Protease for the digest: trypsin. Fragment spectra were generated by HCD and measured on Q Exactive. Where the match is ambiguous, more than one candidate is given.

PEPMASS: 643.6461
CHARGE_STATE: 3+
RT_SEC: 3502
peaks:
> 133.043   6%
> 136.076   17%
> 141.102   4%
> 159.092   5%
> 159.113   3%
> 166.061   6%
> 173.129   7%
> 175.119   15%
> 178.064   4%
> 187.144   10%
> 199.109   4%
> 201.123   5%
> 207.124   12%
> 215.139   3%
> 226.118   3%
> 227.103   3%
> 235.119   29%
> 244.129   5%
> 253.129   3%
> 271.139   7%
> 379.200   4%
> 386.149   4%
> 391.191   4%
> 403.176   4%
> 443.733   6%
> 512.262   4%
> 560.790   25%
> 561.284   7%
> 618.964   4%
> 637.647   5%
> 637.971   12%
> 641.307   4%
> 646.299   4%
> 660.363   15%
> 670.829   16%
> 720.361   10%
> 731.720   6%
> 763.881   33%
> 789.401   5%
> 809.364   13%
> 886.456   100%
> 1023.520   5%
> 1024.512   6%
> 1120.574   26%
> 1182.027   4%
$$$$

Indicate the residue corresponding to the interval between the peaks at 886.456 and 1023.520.
The spacing comes out at 137.064. That corresponds to histidine (H), residue mass 137.059.

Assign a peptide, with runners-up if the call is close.
C(+57.02)K(+114.04)SVGYPHPEWIWR
Confidence in the match: 0.99

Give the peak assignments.
175.119 → y1
660.363 → y4
789.401 → y5
886.456 → y6
443.733 → y6++
1023.520 → y7
512.262 → y7++
1120.574 → y8
560.790 → y8++
670.829 → y10++
720.361 → y11++
763.881 → y12++
403.176 → b2
646.299 → b5
809.364 → b6
386.149 → b2-NH3
133.043 → a1
637.647 → p-H2O+++
637.971 → p-NH3+++
199.109 → internal PE-CO
207.124 → internal PH-CO
226.118 → internal SVG-H2O
227.103 → internal PE
235.119 → internal PH
244.129 → internal SVG
136.076 → imm(Y)
159.092 → imm(W)

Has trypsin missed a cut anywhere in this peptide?
Count: 0.

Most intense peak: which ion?
Assignment for m/z 886.456: y6, i.e. the last 6 residues (PEWIWR), charge 1+.

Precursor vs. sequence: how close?
Since the calculated m/z is 643.6457, the error works out to +0.7 ppm.

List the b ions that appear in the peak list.
b2, b5 and b6.